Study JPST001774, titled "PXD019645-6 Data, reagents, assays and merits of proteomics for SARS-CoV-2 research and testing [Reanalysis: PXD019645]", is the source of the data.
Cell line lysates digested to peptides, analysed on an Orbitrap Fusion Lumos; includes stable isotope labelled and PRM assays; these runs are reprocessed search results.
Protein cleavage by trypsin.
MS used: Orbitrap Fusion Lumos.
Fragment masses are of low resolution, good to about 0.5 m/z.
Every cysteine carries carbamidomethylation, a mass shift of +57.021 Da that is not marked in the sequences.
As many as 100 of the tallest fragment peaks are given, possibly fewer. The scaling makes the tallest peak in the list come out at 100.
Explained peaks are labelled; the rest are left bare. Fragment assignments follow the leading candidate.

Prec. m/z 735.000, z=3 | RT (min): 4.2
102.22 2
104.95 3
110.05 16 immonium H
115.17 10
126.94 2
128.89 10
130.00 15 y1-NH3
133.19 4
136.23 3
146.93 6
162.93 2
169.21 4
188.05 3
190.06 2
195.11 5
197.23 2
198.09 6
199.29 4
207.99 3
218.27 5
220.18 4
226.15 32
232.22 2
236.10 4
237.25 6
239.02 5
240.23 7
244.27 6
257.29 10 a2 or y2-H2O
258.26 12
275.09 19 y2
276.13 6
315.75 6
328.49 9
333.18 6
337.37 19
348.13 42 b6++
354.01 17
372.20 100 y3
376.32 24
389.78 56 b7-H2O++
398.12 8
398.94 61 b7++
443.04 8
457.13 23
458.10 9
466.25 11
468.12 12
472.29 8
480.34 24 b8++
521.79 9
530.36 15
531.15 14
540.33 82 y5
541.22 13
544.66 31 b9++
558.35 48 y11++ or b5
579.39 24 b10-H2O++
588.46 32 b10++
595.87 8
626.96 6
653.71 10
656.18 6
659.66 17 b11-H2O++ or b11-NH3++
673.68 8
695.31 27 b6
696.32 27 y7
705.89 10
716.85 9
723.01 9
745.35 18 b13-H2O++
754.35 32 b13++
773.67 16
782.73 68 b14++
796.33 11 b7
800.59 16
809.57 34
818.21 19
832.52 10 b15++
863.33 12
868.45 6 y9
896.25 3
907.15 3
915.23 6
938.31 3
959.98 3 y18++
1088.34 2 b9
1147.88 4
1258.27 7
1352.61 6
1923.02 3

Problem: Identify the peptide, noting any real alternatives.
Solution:
  RQGSEHTYESCGDGVPAPQK	0.99